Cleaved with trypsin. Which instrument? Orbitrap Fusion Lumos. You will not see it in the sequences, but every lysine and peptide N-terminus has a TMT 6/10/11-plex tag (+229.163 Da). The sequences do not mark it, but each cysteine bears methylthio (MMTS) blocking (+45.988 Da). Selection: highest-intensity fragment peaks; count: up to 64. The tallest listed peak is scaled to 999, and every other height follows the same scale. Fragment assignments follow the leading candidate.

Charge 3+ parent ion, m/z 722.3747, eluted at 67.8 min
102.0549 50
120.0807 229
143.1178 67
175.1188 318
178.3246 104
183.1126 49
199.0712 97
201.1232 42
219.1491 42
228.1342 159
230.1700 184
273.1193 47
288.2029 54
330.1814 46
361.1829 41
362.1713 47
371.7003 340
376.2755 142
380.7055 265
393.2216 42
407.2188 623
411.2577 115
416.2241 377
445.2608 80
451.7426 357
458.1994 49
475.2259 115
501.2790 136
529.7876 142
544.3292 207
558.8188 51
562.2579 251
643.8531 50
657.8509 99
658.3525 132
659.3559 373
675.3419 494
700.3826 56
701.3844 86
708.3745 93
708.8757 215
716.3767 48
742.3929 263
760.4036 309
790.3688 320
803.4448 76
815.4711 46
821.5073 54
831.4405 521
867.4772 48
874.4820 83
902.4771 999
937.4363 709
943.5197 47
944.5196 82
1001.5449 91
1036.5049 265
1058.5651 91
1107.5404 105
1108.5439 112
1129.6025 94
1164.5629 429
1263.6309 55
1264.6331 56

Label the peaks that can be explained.
902.4771 is b8; 937.4363 is y8; 831.4405 is b7; 675.3419 is y6; 1164.5629 is y11; 659.3559 is b5; 790.3688 is y7; 175.1188 is y1; 760.4036 is b6; 1036.5049 is y9; 742.3929 is b6-H2O; 562.2579 is y5; 120.0807 is imm. F; 544.3292 is b4; 230.1700 is intact tag; 228.1342 is internal AVG; 475.2259 is y4; 1108.5439 is y10 iso1; 1107.5404 is y10; 1129.6025 is b11; 1001.5449 is b9; 1058.5651 is b10; 874.4820 is a8; 445.2608 is b3; 803.4448 is a7; 1264.6331 is y12 iso1; 1263.6309 is y12; 183.1126 is internal IS-H2O; 458.1994 is y4-NH3; 362.1713 is internal VFD; 273.1193 is y2-NH3; 201.1232 is internal IS; 361.1829 is y3

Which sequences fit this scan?
TGGVDTAAVGAVFDISNADR
Match probability: 99%